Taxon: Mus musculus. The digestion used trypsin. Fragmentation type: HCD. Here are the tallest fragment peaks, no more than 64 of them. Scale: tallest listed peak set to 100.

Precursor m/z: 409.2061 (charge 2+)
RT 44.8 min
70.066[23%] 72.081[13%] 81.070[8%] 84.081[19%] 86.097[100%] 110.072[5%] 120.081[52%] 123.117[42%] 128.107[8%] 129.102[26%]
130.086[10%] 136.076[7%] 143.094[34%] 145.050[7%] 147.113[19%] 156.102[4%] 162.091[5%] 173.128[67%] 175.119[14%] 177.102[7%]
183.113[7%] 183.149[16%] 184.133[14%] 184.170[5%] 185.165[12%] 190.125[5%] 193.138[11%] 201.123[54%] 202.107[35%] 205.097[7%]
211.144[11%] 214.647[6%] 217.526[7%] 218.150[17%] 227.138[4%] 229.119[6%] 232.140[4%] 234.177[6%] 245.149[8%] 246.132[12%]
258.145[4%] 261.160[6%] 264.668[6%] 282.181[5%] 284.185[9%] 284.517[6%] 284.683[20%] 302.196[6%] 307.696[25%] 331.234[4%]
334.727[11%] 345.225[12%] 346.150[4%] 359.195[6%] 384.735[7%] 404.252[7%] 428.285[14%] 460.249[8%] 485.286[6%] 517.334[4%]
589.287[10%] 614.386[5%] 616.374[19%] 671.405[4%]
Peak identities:
175.12 y1
232.14 y2
345.23 y3
460.25 y4
589.29 y5
229.12 b2
201.12 a2
86.10 L/I immonium
Interpretation: DLEDLGR
Chance of being right: 95%
Modified residues: none
Molecular formula: C33H56N10O14
Calculated mass: 816.3977 Da
Precursor error: -0.1 ppm
Explained intensity: 22%
Cleavages seen: 5 of 6
Protein match: 2-5A-dependent ribonuclease (Rnasel, Q05921)
Residues: 518-524